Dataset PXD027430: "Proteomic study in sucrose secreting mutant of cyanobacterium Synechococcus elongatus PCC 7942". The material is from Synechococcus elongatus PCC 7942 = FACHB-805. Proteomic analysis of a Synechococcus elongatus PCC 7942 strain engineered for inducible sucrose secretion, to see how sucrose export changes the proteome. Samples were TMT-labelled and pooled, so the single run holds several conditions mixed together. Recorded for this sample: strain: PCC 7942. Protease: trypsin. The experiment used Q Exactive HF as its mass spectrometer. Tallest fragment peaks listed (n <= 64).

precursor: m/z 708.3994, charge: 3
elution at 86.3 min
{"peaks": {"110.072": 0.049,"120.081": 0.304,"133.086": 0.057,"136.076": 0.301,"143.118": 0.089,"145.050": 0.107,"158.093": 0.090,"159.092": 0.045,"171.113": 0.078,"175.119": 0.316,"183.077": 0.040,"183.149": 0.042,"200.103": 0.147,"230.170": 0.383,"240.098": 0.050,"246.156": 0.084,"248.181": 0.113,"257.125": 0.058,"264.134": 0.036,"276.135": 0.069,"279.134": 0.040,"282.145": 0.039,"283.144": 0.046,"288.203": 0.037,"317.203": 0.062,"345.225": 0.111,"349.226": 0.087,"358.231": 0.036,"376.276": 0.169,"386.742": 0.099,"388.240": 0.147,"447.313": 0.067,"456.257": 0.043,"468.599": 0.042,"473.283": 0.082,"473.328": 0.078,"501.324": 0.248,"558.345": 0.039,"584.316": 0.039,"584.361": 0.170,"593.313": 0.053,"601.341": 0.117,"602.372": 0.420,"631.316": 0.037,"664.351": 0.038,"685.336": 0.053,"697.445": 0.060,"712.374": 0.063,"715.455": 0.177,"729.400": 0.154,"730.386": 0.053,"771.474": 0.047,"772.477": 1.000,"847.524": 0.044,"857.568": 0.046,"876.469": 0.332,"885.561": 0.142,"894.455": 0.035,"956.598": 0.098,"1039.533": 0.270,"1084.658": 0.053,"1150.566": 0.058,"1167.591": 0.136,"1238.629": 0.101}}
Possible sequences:
1) [TMT6plex]-SALTLGIAQYFQQQGLR (prob. 0.99)
Mods: a TMT 6/10/11-plex tag on the N-terminus; Chemical formula: C93[13C]4H156N25[15N]O27; Calculated mass: 2122.1738 Da; Mass error: +1.2 ppm; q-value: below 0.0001
Interpreted peaks:
ion	m/z
imm(F)	120.081
imm(Y)	136.076
internal LG-CO	143.118
y1-NH3	158.093
internal LG	171.113
y1	175.119
internal AQ	200.103
cleaved tag	230.170
internal QQ	257.125
internal FQ	276.135
y2	288.203
b1	317.203
y3	345.225
b2	388.240
y4-NH3	456.257
y4	473.283
a3	473.328
b3	501.324
y5-NH3	584.316
b4-H2O	584.361
y5	601.341
b4	602.372
b5-H2O	697.445
y6-NH3	712.374
b5	715.455
y6	729.400
b6	772.477
a7	857.568
y7	876.469
b7	885.561
b8	956.598
y8	1039.533
b9	1084.658
y9-NH3	1150.566
y9	1167.591
y10	1238.629